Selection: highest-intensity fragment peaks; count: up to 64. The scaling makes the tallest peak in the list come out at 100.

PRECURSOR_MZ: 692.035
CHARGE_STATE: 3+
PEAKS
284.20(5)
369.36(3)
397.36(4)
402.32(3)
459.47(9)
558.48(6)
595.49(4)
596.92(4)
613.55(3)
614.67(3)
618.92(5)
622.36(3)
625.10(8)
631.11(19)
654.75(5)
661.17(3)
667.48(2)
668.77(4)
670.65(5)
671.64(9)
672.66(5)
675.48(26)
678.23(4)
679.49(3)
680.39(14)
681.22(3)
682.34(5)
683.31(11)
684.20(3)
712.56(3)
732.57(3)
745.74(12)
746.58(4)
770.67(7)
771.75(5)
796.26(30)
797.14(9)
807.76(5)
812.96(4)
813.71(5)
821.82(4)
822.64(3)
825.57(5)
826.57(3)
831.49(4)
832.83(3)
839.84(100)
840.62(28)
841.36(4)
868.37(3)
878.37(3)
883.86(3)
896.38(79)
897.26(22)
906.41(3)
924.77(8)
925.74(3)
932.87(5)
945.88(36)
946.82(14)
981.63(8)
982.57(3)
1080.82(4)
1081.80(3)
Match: LAVISTDPFM(+15.99)ESVSAIHIK - highly likely, 90%
Modifications: oxidation on M10
Chemical formula: C93H152N22O29S
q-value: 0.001
Source protein: Eukaryotic translation initiation factor 3 subunit I (TRIP1-1, D8SYB1)
Protein's organism: Selaginella moellendorffii
Order not shown by the fragments: L1-A2, I4-S5, D7-K19
Ion assignments: 284.20 (b3), 682.34 (b7-H2O), 745.74 (y13²⁺), 796.26 (y14²⁺), 839.84 (y15²⁺ or b16²⁺), 896.38 (y16²⁺), 945.88 (y17²⁺)

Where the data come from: The sample is from Selaginella moellendorffii. Sample details: run type: fraction series; material: green tissue; extract: native protein extract, size exclusion chromatography; fraction: SEC fraction 12. The peptides result from digestion with trypsin. Instrument of acquisition: Orbitrap Fusion Lumos. Fragment m/z values are accurate only to about 0.5.